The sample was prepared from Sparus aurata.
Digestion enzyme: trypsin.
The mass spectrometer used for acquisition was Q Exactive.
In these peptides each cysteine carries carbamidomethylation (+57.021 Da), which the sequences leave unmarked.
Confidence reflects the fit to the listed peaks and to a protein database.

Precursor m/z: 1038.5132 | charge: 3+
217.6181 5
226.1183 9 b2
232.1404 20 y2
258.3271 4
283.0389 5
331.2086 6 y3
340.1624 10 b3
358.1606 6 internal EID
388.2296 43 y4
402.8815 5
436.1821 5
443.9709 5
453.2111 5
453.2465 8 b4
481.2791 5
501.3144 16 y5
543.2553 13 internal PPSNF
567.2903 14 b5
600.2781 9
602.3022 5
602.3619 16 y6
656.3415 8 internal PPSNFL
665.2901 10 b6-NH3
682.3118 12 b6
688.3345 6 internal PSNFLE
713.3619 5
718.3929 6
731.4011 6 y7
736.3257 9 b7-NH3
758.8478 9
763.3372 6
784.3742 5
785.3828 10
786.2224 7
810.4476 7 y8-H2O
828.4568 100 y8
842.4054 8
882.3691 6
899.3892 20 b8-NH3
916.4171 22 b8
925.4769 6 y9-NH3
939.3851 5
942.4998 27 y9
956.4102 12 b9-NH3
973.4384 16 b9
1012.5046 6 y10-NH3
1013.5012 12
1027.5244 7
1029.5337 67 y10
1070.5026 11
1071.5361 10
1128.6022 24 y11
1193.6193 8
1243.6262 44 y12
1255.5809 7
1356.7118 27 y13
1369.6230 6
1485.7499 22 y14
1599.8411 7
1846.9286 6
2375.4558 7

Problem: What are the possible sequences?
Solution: PQNLNDAYGPPSNFLEIDVSNPETIGVGR (99%)